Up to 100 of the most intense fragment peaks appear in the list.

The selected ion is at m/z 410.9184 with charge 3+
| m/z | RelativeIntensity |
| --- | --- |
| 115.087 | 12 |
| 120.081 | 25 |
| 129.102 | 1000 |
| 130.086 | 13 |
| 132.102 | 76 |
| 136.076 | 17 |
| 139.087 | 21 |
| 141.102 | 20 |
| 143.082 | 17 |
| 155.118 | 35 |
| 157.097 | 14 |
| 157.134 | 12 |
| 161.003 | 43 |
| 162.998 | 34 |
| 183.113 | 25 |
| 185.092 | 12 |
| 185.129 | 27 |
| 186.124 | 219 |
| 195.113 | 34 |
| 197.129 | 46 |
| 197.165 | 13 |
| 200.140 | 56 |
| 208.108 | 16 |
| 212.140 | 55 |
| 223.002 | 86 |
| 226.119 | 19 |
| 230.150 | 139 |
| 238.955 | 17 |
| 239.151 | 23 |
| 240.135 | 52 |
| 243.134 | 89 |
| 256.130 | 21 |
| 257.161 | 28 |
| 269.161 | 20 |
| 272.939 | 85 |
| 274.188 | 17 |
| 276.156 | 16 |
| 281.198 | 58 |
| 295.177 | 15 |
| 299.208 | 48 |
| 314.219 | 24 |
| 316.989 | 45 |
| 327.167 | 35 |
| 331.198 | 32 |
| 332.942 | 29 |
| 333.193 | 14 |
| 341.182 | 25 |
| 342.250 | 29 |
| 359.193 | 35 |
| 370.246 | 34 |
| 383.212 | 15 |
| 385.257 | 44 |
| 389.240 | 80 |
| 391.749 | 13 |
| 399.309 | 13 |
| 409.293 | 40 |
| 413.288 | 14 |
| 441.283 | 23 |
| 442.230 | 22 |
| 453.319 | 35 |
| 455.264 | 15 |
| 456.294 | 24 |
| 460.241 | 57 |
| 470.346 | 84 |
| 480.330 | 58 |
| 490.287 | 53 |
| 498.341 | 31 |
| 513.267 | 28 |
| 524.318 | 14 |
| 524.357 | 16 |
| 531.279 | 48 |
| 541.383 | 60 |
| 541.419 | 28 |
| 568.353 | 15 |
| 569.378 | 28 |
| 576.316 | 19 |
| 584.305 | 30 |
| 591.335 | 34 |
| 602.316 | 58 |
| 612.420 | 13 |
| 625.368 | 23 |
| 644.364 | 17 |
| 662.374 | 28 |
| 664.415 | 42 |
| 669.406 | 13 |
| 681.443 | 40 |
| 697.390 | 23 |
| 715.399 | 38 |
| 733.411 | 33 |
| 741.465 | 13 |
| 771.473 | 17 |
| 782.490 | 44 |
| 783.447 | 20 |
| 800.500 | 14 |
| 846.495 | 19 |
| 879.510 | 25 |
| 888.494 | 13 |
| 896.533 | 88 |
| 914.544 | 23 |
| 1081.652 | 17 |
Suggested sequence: AKGKIAATTKEL (confident)
Calculated mass: 1229.7343 Da
Mass error: -0.8 ppm
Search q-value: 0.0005
Species: Caenorhabditis elegans
Observed mass: 1229.733 Da
Stretches of unproven order: A1-K2, K10-E11
Identified fragments:
120.08 → b3-H2O++
132.10 → y1
183.11 → b2-NH3
200.14 → b2
239.15 → b3-H2O
240.14 → b3-NH3
243.13 → y2-H2O
257.16 → b3
385.26 → b4
389.24 → y3
470.35 → a5
480.33 → b5-H2O
490.29 → y4
498.34 → b5
541.38 → a6
569.38 → b6
591.34 → y5
644.36 → y6-H2O
662.37 → y6
715.40 → y7-H2O
733.41 → y7
741.47 → b8
846.50 → y8

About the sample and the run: The biological material was derived from Caenorhabditis elegans. Recorded for this sample: strain: syp-4::ha(ie29); gfp::cosa-1(meIs8); genotype: HA-tagged SYP-4, GFP-tagged COSA-1; material: meiotic nuclei from germline; time: young adult (48 hours after L1); medium: peptone-enriched nematode growth medium with E. coli OP50; treatment: bait: anti-HA antibody (SYP-4::HA); extract: anti-HA immunoprecipitation, in-gel digestion. Protein digestion was performed with chymotrypsin.